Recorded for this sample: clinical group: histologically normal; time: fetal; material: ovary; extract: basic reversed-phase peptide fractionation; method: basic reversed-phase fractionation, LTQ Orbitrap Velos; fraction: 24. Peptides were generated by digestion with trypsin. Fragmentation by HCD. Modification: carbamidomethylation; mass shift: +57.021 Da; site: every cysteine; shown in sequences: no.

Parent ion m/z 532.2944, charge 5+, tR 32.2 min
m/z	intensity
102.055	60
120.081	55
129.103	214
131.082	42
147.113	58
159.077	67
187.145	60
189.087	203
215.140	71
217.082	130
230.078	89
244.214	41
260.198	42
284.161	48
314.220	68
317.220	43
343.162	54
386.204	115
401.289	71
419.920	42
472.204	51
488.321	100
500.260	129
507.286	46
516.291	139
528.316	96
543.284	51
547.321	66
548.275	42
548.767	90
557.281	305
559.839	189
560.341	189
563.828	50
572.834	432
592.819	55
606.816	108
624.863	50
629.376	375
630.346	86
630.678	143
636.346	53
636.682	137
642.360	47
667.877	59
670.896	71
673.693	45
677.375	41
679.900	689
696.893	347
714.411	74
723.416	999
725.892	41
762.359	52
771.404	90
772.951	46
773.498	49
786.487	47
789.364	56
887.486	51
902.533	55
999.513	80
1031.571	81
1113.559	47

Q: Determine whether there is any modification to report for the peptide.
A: No, none.

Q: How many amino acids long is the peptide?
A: The peptide has 24 residues.

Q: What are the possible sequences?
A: ASKLQNELDNVSTLLEEAEKKGIK (near certain)

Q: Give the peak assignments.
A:
147.113	y1
260.198	y2
317.220	y3
902.533	y8
1031.571	y9
516.291	y9^2
572.834	y10^2
629.376	y11^2
419.920	y11^3
679.900	y12^2
723.416	y13^2
772.951	y14^2
887.486	y16^2
159.077	b2
528.316	b5
642.360	b6
771.404	b7
386.204	b7^2
999.513	b9
500.260	b9^2
1113.559	b10
557.281	b10^2
606.816	b11^2
129.103	y1-H2O
507.286	y9-H2O^2
563.828	y10-H2O^2
670.896	y12-H2O^2
714.411	y13-H2O^2
548.275	b10-H2O^2
548.767	b10-NH3^2
131.082	a2
187.145	int TL-CO
189.087	int ST
215.140	int TL
230.078	int DN
314.220	int KKG
343.162	int LDN
472.204	int NELD
102.055	Imm-E